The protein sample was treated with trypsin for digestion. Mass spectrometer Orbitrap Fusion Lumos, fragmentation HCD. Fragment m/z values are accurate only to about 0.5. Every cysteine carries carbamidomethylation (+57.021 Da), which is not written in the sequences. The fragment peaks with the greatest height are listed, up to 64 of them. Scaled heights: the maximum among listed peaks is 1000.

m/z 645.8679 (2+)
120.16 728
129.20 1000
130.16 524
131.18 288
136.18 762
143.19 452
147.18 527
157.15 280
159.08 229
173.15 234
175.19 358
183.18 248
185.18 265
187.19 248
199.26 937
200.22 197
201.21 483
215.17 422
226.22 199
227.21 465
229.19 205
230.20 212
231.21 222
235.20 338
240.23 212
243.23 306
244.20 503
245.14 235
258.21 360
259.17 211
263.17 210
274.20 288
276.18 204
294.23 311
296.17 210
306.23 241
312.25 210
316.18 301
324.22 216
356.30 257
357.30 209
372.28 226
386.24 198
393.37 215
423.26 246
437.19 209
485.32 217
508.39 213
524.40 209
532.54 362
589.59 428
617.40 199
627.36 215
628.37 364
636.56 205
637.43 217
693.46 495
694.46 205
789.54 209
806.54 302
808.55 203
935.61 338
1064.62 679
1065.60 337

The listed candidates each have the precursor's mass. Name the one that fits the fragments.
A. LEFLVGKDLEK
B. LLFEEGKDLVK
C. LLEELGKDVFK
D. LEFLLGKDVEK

Answer: C
b and y ion matches: 6 for A, 5 for B, 14 for C and 6 for D.

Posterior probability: 0.99
Marked peaks:
- y(1)-H2O, 129.20
- a(2), 199.26
- imm. F, 120.16
- y(9), 1064.62
- y(1), 147.18
- y(6), 693.46
- b(2), 227.21
- y(10)++, 589.59
- y(8), 935.61
- y(9) isotope, 1065.60
- y(2), 294.23
- y(7), 806.54
- b(3), 356.30
- b(4), 485.32
- y(3), 393.37
- y(4), 508.39
- y(7)-NH3, 789.54
- y(6) isotope, 694.46
- y(5), 636.56
- y(2)-H2O, 276.18